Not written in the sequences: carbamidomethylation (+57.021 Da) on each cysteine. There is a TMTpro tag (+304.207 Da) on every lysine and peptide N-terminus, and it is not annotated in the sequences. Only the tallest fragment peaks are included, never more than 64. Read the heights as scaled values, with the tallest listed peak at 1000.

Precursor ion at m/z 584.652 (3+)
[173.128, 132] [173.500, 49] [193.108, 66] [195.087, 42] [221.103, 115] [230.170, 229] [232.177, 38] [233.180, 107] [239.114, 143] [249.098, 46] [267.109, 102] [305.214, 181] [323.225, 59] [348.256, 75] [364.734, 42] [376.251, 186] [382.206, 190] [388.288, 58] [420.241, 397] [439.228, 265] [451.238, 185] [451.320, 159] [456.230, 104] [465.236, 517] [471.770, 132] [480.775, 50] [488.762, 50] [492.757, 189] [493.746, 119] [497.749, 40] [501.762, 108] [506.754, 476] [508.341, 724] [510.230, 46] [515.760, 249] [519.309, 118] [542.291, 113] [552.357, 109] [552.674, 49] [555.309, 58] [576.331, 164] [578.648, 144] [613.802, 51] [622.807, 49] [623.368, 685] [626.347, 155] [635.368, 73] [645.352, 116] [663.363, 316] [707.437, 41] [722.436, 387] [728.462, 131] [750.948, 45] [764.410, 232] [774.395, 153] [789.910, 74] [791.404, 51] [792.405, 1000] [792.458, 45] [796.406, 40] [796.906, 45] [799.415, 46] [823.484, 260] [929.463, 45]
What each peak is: 451.320 (y1 +K) | 508.341 (y2 +G) | 623.368 (y3 +D) | 722.436 (y4 +V) | 823.484 (y5 +T) | 480.775 (y6^2 +H) | 420.241 (b1 +D) | 519.309 (b2 +V) | 576.331 (b3 +G) | 663.363 (b4 +S) | 792.405 (b5 +E) | 929.463 (b6 +H) | 465.236 (b6^2) | 515.760 (b7^2 +T) | 622.807 (b9^2 +VD) | 471.770 (y6-H2O^2) | 645.352 (b4-H2O) | 774.395 (b5-H2O) | 456.230 (b6-H2O^2) | 506.754 (b7-H2O^2) | 613.802 (b9-H2O^2) | 635.368 (a4) | 764.410 (a5) | 578.648 (parent-H2O^3) | 221.103 (internal HT-H2O) | 239.114 (internal HT) | 249.098 (internal EH-H2O) | 267.109 (internal EH) | 305.214 (cleaved tag)
Sequences that fit:
  DVGSEHTVDGK	99%
Modified residues: only the fixed ones | Chemical formula: C62[13C]14H124N16[15N]4O26 | Calculated monoisotopic mass: 1750.9347 Da | Bond coverage: 10 of 10 | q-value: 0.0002 | Order not shown by the fragments: none

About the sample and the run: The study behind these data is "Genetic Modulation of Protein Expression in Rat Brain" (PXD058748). The sample is from Rattus norvegicus. Recorded for this sample: material: whole brain. Proteins were subjected to digestion with trypsin. These are HCD spectra acquired on Orbitrap Fusion.